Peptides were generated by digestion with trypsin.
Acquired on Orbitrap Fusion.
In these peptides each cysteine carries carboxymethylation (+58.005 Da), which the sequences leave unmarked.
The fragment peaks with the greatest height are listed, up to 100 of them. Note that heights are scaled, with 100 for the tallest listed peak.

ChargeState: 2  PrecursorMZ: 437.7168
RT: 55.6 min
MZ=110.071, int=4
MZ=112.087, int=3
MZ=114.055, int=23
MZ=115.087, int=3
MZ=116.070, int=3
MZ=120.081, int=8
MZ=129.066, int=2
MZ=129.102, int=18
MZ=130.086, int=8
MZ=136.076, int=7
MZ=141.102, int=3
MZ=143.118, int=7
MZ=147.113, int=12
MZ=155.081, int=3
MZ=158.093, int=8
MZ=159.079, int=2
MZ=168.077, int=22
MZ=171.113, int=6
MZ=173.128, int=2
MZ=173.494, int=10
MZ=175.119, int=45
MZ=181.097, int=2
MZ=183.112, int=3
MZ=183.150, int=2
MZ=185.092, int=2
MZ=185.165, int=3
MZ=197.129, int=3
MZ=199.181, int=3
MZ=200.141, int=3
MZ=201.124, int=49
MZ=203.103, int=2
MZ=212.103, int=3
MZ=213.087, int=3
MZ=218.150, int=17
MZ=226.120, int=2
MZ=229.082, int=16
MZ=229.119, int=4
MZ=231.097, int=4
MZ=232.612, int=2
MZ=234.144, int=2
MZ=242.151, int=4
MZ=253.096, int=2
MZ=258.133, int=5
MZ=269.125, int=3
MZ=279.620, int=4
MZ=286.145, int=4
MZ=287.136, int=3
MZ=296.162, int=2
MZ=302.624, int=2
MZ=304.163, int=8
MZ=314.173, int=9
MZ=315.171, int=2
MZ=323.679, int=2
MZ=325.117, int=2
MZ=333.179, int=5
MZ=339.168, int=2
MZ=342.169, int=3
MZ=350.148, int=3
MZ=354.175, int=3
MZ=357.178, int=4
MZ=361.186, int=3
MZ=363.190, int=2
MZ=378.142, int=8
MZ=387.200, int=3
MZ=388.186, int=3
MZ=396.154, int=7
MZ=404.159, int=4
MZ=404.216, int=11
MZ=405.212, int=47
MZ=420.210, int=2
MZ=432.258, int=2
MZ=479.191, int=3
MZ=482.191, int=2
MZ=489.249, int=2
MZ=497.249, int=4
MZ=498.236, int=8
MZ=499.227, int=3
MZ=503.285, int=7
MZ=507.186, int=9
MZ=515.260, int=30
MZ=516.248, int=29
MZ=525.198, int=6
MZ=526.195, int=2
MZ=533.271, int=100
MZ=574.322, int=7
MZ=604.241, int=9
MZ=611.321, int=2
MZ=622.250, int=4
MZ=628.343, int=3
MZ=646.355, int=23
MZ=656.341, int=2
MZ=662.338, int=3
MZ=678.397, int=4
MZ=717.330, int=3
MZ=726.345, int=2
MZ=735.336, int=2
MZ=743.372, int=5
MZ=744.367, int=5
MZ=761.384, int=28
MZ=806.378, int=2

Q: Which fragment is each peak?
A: y1 +R 175.119; y2 +E 304.163; y3 +T 405.212; y4 +Q 533.271; y5 +I 646.355; y5²⁺ 323.679; y6 +D 761.384; b1 +(ac)-A 114.055; b2 +D 229.082; b3 +I 342.169; y1-NH3 158.093; y2-NH3 287.136; y3-H2O 387.200; y3-NH3 388.186; y4-H2O 515.260; y4-NH3 516.248; y4-H2O²⁺ 258.133; y5-H2O 628.343; y5-NH3²⁺ 315.171; y6-H2O 743.372; y6-NH3 744.367; a3 314.173; internal DI-CO 201.124; internal TE-CO 203.103; internal TE-H2O 213.087; internal DI 229.119; internal TE 231.097; internal IQ 242.151; internal DIQ 357.178; Imm-R-NH3 112.087

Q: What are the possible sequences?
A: (ac)-ADIQTER
Assignment confidence: very strong

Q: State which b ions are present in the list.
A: b1, b2 and b3.